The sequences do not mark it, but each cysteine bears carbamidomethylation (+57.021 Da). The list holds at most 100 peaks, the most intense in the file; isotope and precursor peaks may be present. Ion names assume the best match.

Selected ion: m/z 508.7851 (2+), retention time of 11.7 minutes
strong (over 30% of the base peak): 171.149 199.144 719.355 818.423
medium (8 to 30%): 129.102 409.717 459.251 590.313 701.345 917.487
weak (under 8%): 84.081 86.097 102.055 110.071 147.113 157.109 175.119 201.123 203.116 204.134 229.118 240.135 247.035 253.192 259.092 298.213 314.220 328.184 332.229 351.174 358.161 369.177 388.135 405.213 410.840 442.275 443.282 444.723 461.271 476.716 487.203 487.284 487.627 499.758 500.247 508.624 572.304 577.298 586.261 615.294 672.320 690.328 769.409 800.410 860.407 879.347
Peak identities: 147.113 y1, 204.134 y2, 332.229 y3, 461.271 y4, 590.313 y5, 719.355 y6, 818.423 y7, 409.717 y7^2+, 917.487 y8, 459.251 y8^2+, 199.144 b2, 298.213 b3, 129.102 y1-H2O, 314.220 y3-H2O, 572.304 y5-H2O, 701.345 y6-H2O, 351.174 y6-H2O^2+, 800.410 y7-H2O, 171.149 a2, 201.123 int. VE-CO, 229.118 int. VE, 259.092 int. EE, 328.184 int. VVE, 358.161 int. VEE, 388.135 int. EEE, 487.203 int. VEEE, 84.081 immonium K-NH3, 102.055 immonium E
Top hit: VVVEEEKGK (very high)
Elemental formula: C44H77N11O16 | Calculated monoisotopic mass: 1015.5550 Da | Precursor mass error: +0.7 ppm | Share of listed intensity explained: 85% | Bond coverage: 8 of 8 | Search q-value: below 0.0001 | Organism: Toxoplasma gondii

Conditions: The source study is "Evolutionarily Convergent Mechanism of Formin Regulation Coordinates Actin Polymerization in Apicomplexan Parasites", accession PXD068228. Biological source: Toxoplasma gondii ME49. Experimental condition: strain: ME49; extract: in-gel tryptic digest. The enzyme used for digestion was trypsin. The data come from Orbitrap Eclipse.